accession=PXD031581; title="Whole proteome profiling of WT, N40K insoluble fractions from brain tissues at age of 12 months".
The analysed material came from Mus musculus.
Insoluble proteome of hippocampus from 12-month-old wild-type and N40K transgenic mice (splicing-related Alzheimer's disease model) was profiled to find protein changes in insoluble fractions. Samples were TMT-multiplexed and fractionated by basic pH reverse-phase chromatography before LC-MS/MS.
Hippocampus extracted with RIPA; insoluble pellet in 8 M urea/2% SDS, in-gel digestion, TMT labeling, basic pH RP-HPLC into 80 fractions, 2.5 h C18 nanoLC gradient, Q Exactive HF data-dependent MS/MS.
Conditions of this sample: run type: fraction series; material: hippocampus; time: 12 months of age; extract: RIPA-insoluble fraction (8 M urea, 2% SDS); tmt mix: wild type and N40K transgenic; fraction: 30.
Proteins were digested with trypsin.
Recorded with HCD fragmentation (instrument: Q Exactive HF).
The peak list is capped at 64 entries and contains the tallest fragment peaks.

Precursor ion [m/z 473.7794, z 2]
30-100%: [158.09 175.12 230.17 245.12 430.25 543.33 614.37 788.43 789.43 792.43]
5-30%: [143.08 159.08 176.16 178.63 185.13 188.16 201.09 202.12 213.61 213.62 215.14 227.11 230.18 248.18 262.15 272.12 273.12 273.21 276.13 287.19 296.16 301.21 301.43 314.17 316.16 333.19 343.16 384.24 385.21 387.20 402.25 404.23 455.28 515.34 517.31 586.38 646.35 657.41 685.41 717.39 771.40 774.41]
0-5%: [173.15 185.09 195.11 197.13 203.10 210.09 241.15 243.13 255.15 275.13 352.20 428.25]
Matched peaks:
175.12  y1 +R
262.15  y2 +S
333.19  y3 +A
404.23  y4 +A
517.31  y5 +I
646.35  y6 +E
301.21  b1 +(tmt)-A
430.25  b2 +E
543.33  b3 +I
614.37  b4 +A
685.41  b5 +A
158.09  y1-NH3
245.12  y2-NH3
316.16  y3-NH3
387.20  y4-NH3
273.21  a1
402.25  a2
515.34  a3
586.38  a4
657.41  a5
143.08  int. AA
159.08  int. AS
185.13  int. IA
215.14  int. EI-CO
243.13  int. EI
296.16  int. EIA-H2O
314.17  int. EIA
385.21  int. EIAA
230.17  intact tag
Best match: (tmt)-AEIAASR
Match confidence: moderate
Runners-up: (tmt)-AELAASR (very low)
These differ only by I and L, which have the same mass.
Observed mass: 945.544 Da